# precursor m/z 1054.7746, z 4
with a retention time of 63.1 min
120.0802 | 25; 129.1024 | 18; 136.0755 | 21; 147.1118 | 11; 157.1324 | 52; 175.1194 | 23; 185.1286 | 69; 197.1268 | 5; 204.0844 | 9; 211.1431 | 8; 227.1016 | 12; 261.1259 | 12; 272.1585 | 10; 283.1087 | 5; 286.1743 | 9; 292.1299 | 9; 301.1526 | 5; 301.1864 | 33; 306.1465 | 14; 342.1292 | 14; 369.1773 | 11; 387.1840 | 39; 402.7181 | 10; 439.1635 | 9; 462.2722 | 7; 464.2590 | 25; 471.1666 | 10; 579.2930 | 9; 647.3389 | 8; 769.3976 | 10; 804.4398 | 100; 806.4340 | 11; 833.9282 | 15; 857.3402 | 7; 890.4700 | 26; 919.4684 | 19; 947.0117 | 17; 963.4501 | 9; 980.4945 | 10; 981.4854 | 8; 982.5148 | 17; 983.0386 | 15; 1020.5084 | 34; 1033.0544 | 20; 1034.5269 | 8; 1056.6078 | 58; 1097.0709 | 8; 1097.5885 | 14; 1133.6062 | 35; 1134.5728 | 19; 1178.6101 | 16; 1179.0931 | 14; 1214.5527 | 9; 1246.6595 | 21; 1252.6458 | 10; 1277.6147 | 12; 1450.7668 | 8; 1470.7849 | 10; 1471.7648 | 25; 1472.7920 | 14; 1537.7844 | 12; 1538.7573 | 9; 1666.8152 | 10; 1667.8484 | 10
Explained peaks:
* 175.1194 = y1
* 464.2590 = y4
* 579.2930 = y5
* 804.4398 = y7
* 402.7181 = y7++
* 919.4684 = y8
* 1020.5084 = y9
* 1133.6062 = y10
* 1246.6595 = y11
* 1450.7668 = y13
* 1537.7844 = y14
* 769.3976 = y14++
* 1666.8152 = y15
* 833.9282 = y15++
* 890.4700 = y16++
* 947.0117 = y17++
* 982.5148 = y18++
* 1033.0544 = y19++
* 1097.0709 = y20++
* 1178.6101 = y21++
* 185.1286 = b2
* 272.1585 = b3
* 387.1840 = b4
* 857.3402 = b8
* 369.1773 = b4-H2O
* 157.1324 = a2
* 227.1016 = internal-PE
* 261.1259 = internal-LM[+15.9949]
* 286.1743 = internal-TAL
* 292.1299 = internal-YQ
* 301.1526 = internal-TAQ
* 342.1292 = internal-DPE
* 439.1635 = internal-M[+15.9949]YQ
* 120.0802 = immonium F
* 136.0755 = immonium Y
Top hit: IASDPEDESVKETAQLM[+15.9949]YQTALIESGFILTDPKDFAAR (50%); or IASDPEDESVKETAQLM[+15.9949]YQTALIESGFLLTDPKDFAAR (50%)
The sequence fits with Ile and with Leu.
Precursor neutral mass: 4215.069 Da

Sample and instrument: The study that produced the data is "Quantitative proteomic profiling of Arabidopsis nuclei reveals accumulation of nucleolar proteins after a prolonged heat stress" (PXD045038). The sample was obtained from Arabidopsis thaliana. The digesting enzyme was trypsin. Note that the instrument was Q Exactive Plus.